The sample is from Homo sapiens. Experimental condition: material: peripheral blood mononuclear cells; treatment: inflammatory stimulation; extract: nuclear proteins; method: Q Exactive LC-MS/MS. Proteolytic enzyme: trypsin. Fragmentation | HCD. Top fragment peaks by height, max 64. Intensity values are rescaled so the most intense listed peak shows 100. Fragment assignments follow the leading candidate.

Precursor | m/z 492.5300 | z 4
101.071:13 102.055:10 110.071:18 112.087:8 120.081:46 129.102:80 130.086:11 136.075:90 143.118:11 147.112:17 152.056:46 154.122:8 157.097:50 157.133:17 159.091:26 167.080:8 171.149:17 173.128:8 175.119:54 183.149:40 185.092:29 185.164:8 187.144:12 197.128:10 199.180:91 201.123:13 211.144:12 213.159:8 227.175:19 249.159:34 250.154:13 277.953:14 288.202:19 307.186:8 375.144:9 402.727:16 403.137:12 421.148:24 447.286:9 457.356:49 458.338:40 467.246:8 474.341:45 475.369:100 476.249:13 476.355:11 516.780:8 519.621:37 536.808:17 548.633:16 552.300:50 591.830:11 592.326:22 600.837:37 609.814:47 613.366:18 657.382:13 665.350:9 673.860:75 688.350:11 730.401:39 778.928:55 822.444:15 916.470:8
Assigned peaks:
175.119 y(1) +R
402.727 y(6)++
467.246 y(7)++ +E
516.780 y(8)++ +V
552.300 y(9)++ +A
609.814 y(10)++ +D
673.860 y(11)++ +K
730.401 y(12)++ +L
778.928 y(13)++ +P
519.621 y(13)+++
822.444 y(14)++ +S
548.633 y(14)+++
227.175 b(2) +LL
688.350 y(5)-NH3
665.350 y(11)-NH3++
199.180 a(2)
102.055 imm. E
112.087 imm. R-NH3
159.091 imm. W
Candidate peptides:
  LLPSPLKDAVEVSTWRR (fairly high)
Molecular formula: C89H147N25O25
Calculated mass: 1966.1000 Da
Protein: Integrator complex subunit 9 (INTS9, Q9NV88)
Residues: 164-180
Species: Homo sapiens
Precursor neutral mass: 1966.091 Da